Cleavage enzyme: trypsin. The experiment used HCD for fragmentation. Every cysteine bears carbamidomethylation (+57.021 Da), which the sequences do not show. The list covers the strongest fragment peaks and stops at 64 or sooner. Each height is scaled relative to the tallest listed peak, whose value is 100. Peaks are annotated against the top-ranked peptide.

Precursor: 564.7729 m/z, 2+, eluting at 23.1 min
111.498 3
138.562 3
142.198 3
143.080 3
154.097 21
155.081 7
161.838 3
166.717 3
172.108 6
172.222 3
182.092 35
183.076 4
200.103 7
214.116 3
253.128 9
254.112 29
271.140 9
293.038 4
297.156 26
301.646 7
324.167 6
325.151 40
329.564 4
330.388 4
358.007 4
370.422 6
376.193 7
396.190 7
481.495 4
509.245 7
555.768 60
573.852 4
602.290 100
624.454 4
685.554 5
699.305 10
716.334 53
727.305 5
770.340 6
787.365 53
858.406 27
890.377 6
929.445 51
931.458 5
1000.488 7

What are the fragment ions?
mz,ion
602.29,y5
555.77,precursor-18^2
716.33,y6
787.37,y7
929.45,y9
325.15,b4-17
182.09,b2-18
254.11,b3-17
858.41,y8
699.31,y6-17
253.13,b3-18
271.14,b3
1000.49,y10
509.25,b6-18
376.19,y3
396.19,b5-17
301.65,y5^2
200.10,b2
172.11,a2
324.17,b4-18
770.34,y7-17
183.08,b2-17
143.08,internal AA

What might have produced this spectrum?
1. QAAAANPENSR (prob. 99%)

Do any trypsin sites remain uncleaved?
Count: 0.

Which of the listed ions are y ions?
y3, y5, y6, y7, y8, y9 and y10.

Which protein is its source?
Glial cell line-derived neurotrophic factor (GDNF, P39905), residues 94 to 104.